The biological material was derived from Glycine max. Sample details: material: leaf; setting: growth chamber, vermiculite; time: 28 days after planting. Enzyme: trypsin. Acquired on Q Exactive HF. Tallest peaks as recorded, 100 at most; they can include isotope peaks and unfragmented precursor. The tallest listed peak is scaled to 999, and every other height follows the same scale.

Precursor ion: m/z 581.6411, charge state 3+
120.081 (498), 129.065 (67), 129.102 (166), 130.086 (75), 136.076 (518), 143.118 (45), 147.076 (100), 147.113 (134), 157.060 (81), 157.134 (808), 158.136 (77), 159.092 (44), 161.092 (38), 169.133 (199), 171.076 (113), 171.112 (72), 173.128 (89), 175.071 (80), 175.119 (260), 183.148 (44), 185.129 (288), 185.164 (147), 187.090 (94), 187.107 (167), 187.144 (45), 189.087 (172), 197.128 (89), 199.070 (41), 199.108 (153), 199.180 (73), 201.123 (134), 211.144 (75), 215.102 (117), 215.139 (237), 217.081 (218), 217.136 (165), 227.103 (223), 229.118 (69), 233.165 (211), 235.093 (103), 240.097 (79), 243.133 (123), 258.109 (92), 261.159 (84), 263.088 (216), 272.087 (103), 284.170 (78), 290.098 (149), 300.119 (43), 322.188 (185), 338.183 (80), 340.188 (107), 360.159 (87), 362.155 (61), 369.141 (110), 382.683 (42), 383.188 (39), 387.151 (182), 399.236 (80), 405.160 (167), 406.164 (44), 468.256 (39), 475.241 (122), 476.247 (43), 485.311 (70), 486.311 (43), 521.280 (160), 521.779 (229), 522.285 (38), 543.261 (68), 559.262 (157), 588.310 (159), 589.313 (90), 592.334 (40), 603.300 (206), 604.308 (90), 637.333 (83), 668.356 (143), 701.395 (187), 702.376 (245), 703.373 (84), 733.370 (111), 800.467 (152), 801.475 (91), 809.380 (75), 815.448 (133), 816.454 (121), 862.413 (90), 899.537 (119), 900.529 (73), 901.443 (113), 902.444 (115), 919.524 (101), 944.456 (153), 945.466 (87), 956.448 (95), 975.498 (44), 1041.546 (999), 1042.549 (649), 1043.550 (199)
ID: ALSTSEIPEIVQHYR
Certainty: 99%
Calculated monoisotopic mass: 1741.8999 Da
Cleavages seen: 8 of 14
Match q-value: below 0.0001
Protein: NADH:flavin oxidoreductase/NADH oxidase N-terminal domain-containing protein (LOC100796226, I1LY51)
Position in protein: 155-169
Observed mass: 1741.901 Da
Order not shown by the fragments: A1-L2, S3-I7, P8-E9
Annotation: imm. Y 136.076, a2 157.134, a2 isotope 158.136, y1 175.119, b2 185.129, y2 338.183, internal EIP 340.188, internal STSE 405.160, internal STSE isotope 406.164, y3 475.241, y3 isotope 476.247, y8^2 521.280, y4 603.300, y4 isotope 604.308, y6 815.448, y6 isotope 816.454, b10 1041.546, b10 isotope 1042.549, b10 2nd isotope 1043.550